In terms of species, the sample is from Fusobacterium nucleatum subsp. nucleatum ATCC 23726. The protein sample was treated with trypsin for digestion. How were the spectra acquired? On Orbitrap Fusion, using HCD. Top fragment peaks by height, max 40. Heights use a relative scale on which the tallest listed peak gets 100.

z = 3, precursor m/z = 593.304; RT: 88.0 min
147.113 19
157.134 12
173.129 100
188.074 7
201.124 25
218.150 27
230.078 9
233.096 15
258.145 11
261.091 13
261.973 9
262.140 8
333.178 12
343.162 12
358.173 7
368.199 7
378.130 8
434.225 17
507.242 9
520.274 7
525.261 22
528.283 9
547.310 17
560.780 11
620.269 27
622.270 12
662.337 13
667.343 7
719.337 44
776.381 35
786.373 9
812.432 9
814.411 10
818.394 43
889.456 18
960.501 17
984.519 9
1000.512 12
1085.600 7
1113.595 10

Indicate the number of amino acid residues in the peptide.
It has 16 residues.

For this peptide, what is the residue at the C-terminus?
The residue is lysine (K).

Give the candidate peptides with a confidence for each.
NKDFDVVAINDLTDAK [99%]

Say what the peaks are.
147.11 y1+, 201.12 y2-NH3+, 218.15 y2+, 230.08 int ND, 333.18 y3+, 343.16 int IND, 358.17 b3+, 378.13 int DFD, 434.23 y4+, 547.31 y5+, 620.27 b5+, 662.34 y6+, 719.34 b6+, 776.38 y7+, 889.46 parent++, 960.50 y9+, 984.52 b9-H2O+

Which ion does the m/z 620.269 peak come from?
The peak at m/z 620.269 belongs to b5+, i.e. the first 5 residues (NKDFD), charge 1+.

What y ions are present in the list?
y1, y2, y3, y4, y5, y6, y7 and y9.